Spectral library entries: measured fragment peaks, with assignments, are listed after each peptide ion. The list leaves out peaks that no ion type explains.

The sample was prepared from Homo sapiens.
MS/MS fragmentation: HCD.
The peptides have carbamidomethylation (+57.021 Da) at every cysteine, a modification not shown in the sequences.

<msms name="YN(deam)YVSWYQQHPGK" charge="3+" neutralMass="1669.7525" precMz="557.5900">
<peakList>
<p mz="110.0718" intensity="16.9" label="Imm-H"/>
<p mz="129.1026" intensity="14.8" label="y1-H2O"/>
<p mz="130.0867" intensity="9.3" label="y1-NH3"/>
<p mz="136.0760" intensity="100.0" label="Imm-Y"/>
<p mz="147.1131" intensity="15.3" label="y1"/>
<p mz="159.0919" intensity="8.9" label="Imm-W"/>
<p mz="204.1347" intensity="4.5" label="y2"/>
<p mz="235.1445" intensity="11.6" label="YV-CO internal"/>
<p mz="246.1242" intensity="7.6" label="SW-CO internal"/>
<p mz="251.1031" intensity="18.8" label="a2"/>
<p mz="263.1395" intensity="4.4" label="YV internal"/>
<p mz="274.1188" intensity="6.9" label="SW internal"/>
<p mz="279.0981" intensity="22.6" label="b2"/>
<p mz="301.1876" intensity="17.5" label="y3"/>
<p mz="378.1664" intensity="2.5" label="N(deam)YV internal"/>
<p mz="438.2467" intensity="4.9" label="y4"/>
<p mz="442.1613" intensity="5.2" label="b3"/>
<p mz="522.2579" intensity="2.6" label="y8²⁺"/>
<p mz="565.7739" intensity="8.1" label="y9²⁺"/>
<p mz="615.3090" intensity="3.0" label="y10²⁺"/>
<p mz="677.3390" intensity="3.0" label="y6-NH3"/>
<p mz="694.3653" intensity="6.2" label="y6"/>
<p mz="857.4294" intensity="16.7" label="y7"/>
<p mz="1043.5094" intensity="4.5" label="y8"/>
<p mz="1130.5411" intensity="12.4" label="y9"/>
</peakList>
</msms>
Estimated confidence: 0.90

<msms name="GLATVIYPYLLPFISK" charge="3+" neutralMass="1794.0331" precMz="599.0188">
<peakList>
<p mz="120.0814" intensity="61.5" label="Imm-F"/>
<p mz="129.1028" intensity="12.6" label="y1-H2O"/>
<p mz="130.0865" intensity="7.3" label="y1-NH3"/>
<p mz="136.0762" intensity="100.0" label="Imm-Y"/>
<p mz="143.1185" intensity="95.4" label="a2"/>
<p mz="147.1135" intensity="12.0" label="y1"/>
<p mz="155.0822" intensity="6.7" label="AT-H2O internal"/>
<p mz="171.1134" intensity="53.3" label="b2"/>
<p mz="173.0932" intensity="7.2" label="AT internal"/>
<p mz="173.1293" intensity="12.4" label="TV-CO internal"/>
<p mz="185.1656" intensity="11.5" label="VI-CO internal"/>
<p mz="201.1244" intensity="17.7" label="TV internal"/>
<p mz="213.1610" intensity="8.8" label="VI internal"/>
<p mz="217.1346" intensity="15.5" label="PF-CO internal"/>
<p mz="233.1294" intensity="25.6" label="YP-CO internal"/>
<p mz="234.1472" intensity="18.6" label="y2"/>
<p mz="242.1507" intensity="15.2" label="b3"/>
<p mz="245.1293" intensity="38.4" label="PF internal"/>
<p mz="249.1603" intensity="11.4" label="IY-CO internal"/>
<p mz="254.1508" intensity="28.9" label="ATV-H2O internal"/>
<p mz="261.1243" intensity="23.6" label="YP internal"/>
<p mz="272.1610" intensity="11.7" label="ATV internal"/>
<p mz="277.1555" intensity="4.8" label="IY internal"/>
<p mz="296.1764" intensity="7.7" label="y5²⁺"/>
<p mz="314.2073" intensity="8.1" label="TVI internal"/>
<p mz="325.1883" intensity="13.9" label="b4-H2O"/>
<p mz="343.1985" intensity="5.8" label="b4"/>
<p mz="347.2303" intensity="13.6" label="y3"/>
<p mz="358.2140" intensity="18.0" label="LPF internal"/>
<p mz="374.2089" intensity="22.3" label="IYP internal"/>
<p mz="385.2449" intensity="9.5" label="LATV internal"/>
<p mz="424.2568" intensity="15.2" label="b5-H2O"/>
<p mz="445.2462" intensity="8.3" label="PFIS internal"/>
<p mz="487.2949" intensity="6.5" label="PYLL internal"/>
<p mz="494.2975" intensity="5.7" label="y4"/>
<p mz="537.3410" intensity="7.0" label="b6-H2O"/>
<p mz="539.3244" intensity="19.5" label="y9²⁺"/>
<p mz="555.3509" intensity="6.5" label="b6"/>
<p mz="591.3513" intensity="88.1" label="y5"/>
<p mz="700.4042" intensity="11.2" label="b7-H2O"/>
<p mz="704.4376" intensity="26.9" label="y6"/>
<p mz="718.4169" intensity="5.7" label="b7"/>
<p mz="817.5204" intensity="26.0" label="y7"/>
<p mz="960.5206" intensity="4.7" label="b9-H2O"/>
<p mz="980.5861" intensity="13.6" label="y8"/>
<p mz="1077.6372" intensity="32.6" label="y9"/>
<p mz="1240.6993" intensity="7.6" label="y10"/>
</peakList>
</msms>
Estimated confidence: 0.99

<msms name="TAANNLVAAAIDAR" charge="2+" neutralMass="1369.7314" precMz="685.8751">
<peakList>
<p mz="145.0972" intensity="20.9" label="a2"/>
<p mz="155.0816" intensity="4.0" label="b2-H2O"/>
<p mz="158.0925" intensity="4.8" label="y1-NH3"/>
<p mz="173.0921" intensity="29.6" label="b2"/>
<p mz="175.1190" intensity="20.5" label="y1"/>
<p mz="186.0874" intensity="7.9" label="AN internal"/>
<p mz="200.1395" intensity="4.4" label="NL-CO internal"/>
<p mz="201.1234" intensity="5.1" label="ID-CO internal"/>
<p mz="214.1186" intensity="4.1" label="AAA internal"/>
<p mz="226.1185" intensity="5.1" label="b3-H2O"/>
<p mz="228.1342" intensity="5.3" label="NL internal"/>
<p mz="229.0930" intensity="9.9" label="NN internal"/>
<p mz="229.1188" intensity="5.3" label="ID internal"/>
<p mz="244.1290" intensity="10.1" label="b3"/>
<p mz="246.1560" intensity="67.5" label="y2"/>
<p mz="300.1303" intensity="11.9" label="ANN internal"/>
<p mz="313.1868" intensity="4.0" label="VAAA internal"/>
<p mz="327.2025" intensity="4.1" label="NLV internal"/>
<p mz="342.1771" intensity="8.8" label="NNL internal"/>
<p mz="344.1570" intensity="4.7" label="y3-NH3"/>
<p mz="358.1725" intensity="5.9" label="b4"/>
<p mz="361.1831" intensity="7.3" label="y3"/>
<p mz="413.2139" intensity="5.2" label="ANNL internal"/>
<p mz="455.1880" intensity="20.3" label="b5-NH3"/>
<p mz="457.2421" intensity="4.6" label="y4-NH3"/>
<p mz="472.2151" intensity="6.1" label="b5"/>
<p mz="474.2672" intensity="4.8" label="y4"/>
<p mz="545.3041" intensity="14.2" label="y5"/>
<p mz="567.2883" intensity="3.9" label="b6-H2O"/>
<p mz="568.2724" intensity="9.9" label="b6-NH3"/>
<p mz="585.2992" intensity="6.8" label="b6"/>
<p mz="616.3413" intensity="28.6" label="y6"/>
<p mz="786.4469" intensity="100.0" label="y8"/>
<p mz="899.5307" intensity="25.6" label="y9"/>
<p mz="1013.5713" intensity="16.5" label="y10"/>
<p mz="1127.6167" intensity="10.8" label="y11"/>
<p mz="1198.6538" intensity="8.6" label="y12"/>
</peakList>
</msms>
Estimated confidence: 0.99